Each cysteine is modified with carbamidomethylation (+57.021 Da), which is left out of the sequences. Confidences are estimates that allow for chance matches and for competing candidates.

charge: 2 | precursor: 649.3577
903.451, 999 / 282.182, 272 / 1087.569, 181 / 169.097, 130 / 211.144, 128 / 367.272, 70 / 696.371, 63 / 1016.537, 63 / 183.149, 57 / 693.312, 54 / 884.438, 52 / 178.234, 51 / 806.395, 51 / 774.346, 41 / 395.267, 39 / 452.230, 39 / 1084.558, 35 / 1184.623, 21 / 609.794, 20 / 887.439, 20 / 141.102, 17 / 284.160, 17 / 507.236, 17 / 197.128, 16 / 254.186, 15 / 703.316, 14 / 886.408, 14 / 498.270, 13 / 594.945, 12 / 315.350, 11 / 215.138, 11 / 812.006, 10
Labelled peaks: 507.236 -> y4 | 693.312 -> y5 +W | 806.395 -> y6 +L | 903.451 -> y7 +P | 452.230 -> y7++ | 1016.537 -> y8 +L | 1087.569 -> y9 +A | 1184.623 -> y10 +P | 211.144 -> b2 +LP | 282.182 -> b3 +A | 395.267 -> b4 +L | 183.149 -> a2 | 254.186 -> a3 | 367.272 -> a4 | 141.102 -> internal-PA-CO | 169.097 -> internal-PA | 498.270 -> internal-PLWT
Candidate: LPALPLWTCAR
Est. probability: 99%
Monoisotopic mass: 1296.7013 Da; Matched intensity: 85%; Bond coverage: 7 of 10; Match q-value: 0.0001; Organism: Trichoplusia ni; Measured neutral mass: 1296.701 Da; Residues whose order the peaks leave open: T8-R11

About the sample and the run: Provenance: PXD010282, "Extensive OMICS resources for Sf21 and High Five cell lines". The study covers Spodoptera frugiperda and Trichoplusia ni. The sample: strain: High Five; material: cells; extract: tryptic peptides, high pH reversed-phase prefractionated; method: MaxQuant Andromeda peak list, HCD FTMS. The protease used was trypsin. Peaks come from MaxQuant's processed lists, in which most multiply charged fragments are given as 1+.